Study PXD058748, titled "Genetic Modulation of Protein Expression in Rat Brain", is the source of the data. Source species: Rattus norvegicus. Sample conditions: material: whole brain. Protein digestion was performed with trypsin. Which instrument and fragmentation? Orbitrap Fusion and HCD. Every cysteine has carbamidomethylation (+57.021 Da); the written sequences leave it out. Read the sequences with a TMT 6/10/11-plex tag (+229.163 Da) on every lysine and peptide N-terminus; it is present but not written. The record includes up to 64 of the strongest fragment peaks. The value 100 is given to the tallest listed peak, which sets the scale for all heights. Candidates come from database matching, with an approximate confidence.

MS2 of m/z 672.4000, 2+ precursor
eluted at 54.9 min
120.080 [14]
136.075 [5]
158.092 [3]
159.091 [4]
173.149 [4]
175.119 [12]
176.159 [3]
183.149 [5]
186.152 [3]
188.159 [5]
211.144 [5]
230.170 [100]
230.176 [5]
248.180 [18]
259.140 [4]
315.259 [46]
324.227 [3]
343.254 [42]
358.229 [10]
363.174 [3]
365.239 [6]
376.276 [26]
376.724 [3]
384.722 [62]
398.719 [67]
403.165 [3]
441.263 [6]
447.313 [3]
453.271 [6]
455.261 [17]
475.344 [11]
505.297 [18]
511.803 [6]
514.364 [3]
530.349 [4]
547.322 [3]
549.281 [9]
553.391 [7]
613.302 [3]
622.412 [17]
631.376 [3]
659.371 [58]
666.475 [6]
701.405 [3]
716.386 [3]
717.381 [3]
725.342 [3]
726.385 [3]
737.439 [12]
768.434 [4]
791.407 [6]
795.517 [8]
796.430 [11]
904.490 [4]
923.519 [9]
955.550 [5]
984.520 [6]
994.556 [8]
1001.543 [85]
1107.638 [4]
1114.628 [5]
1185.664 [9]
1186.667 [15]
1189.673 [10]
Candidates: {"IPLLECLTR": 0.99}
Mods: only the fixed ones; Chemical formula: C57[13C]4H107N14[15N]O16S; Precursor error: +0.7 ppm; Matched intensity: 42%; Source protein: RB1-inducible coiled-coil protein 1 (Rb1cc1, D3ZHK4); Taxon: Rattus norvegicus; Measured neutral mass: 1342.785 Da; Stretches of unproven order: L7-T8
Fragment matches:
158.09,y1-NH3
175.12,y1
230.17,tag ion
259.14,y2-NH3
315.26,a1
324.23,internal-PLL
343.25,b1
403.17,internal-LEC
453.27,internal-PLLE
549.28,y4
553.39,b3
613.30,internal-PLLEC
666.48,b4
726.39,internal-PLLECL
791.41,y6
795.52,b5
904.49,y7
955.55,b6
984.52,y8-NH3
1001.54,y8
Probably mixed in: QFPGHLLAWDFVK (3+, m/z 672.72): y1 376.28, y2 475.34, b2 505.30, y3 622.41, b4 659.37, y4 737.44, b5 796.43, y5 923.52, y6 994.56, y7 1107.64